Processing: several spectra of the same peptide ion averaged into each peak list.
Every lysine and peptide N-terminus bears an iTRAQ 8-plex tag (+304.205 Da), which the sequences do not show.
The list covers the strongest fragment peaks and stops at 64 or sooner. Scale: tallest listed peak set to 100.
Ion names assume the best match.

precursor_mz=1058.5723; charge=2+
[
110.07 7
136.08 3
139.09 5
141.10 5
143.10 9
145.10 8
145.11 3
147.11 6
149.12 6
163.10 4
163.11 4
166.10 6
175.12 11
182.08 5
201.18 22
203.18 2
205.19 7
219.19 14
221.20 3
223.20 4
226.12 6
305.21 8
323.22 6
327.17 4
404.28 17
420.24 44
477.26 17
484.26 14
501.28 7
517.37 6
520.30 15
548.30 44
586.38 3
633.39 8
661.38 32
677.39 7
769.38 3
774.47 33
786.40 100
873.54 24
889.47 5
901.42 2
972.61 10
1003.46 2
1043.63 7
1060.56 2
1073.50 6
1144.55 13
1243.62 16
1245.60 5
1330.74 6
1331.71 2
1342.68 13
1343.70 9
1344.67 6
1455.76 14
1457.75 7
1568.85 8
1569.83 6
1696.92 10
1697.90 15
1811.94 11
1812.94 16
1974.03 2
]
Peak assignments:
175.12  y1
501.28  y4
786.40  y7
901.42  y8
1073.50  y10
1144.55  y11
1243.62  y12
1342.68  y13
1455.76  y14
1568.85  y15
1696.92  y17
420.24  b1
477.26  b2
548.30  b3
661.38  b4
774.47  b5
873.54  b6
972.61  b7
1043.63  b8
1330.74  b11
484.26  y4-NH3
769.38  y7-NH3
520.30  a3
633.39  a4
226.12  internal-PQ
327.17  internal-PQT
305.21  whole tag
1343.70  y13 M+1
1697.90  y17 M+1
Matches:
#1 DGAILVVAATDGPMPQTR 99%
Mods: only the fixed ones; Elemental formula: C84[13C]7H154N25[15N]O29S

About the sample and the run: The specimen is from Escherichia coli. Fragmentation was carried out by HCD.